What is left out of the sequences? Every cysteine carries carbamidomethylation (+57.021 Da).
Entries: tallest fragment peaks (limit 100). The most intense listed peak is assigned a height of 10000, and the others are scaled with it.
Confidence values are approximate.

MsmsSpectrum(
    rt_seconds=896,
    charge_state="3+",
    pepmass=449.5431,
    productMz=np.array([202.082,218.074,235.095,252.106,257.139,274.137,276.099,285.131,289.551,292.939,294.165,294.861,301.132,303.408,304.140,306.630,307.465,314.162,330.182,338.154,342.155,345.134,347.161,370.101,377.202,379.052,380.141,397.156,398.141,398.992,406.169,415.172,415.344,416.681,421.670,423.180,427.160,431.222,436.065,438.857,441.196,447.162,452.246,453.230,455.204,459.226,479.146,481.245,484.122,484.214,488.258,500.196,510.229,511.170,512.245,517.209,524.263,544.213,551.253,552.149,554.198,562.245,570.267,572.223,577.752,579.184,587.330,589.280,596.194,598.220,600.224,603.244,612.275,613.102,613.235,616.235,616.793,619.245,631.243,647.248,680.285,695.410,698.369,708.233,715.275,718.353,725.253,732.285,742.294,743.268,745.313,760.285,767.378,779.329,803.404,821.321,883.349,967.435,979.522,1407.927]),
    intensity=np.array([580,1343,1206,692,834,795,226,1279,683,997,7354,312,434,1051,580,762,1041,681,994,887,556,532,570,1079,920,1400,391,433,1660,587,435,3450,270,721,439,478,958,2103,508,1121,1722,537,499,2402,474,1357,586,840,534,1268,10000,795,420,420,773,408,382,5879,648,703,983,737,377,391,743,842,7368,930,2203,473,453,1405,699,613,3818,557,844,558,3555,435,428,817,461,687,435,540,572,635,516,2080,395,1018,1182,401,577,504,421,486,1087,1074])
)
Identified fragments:
y4 488.26
y5 587.33
y5^2+ 294.17
y7 803.40
y10^2+ 616.79
b2 252.11
b3 415.17
b4 544.21
b5 631.24
b6 760.29
y6-18 698.37
b3-18 397.16
b3-17 398.14
b5-18 613.24
b6-17 743.27
b7-17^2+ 421.67
HF-28 internal 257.14
HF internal 285.13
GHF internal 342.16
YES internal 380.14
Best hit: NHYESEVGHFK
Estimated confidence: confident
Chemical formula: C60H83N17O19; Cleavages seen: 7 of 10; Protein's organism: Flavobacterium johnsoniae; Precursor neutral mass: 1345.607 Da

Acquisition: Organism(s): Flavobacterium johnsoniae. Digestion enzyme: trypsin. Acquisition was done on timsTOF Pro.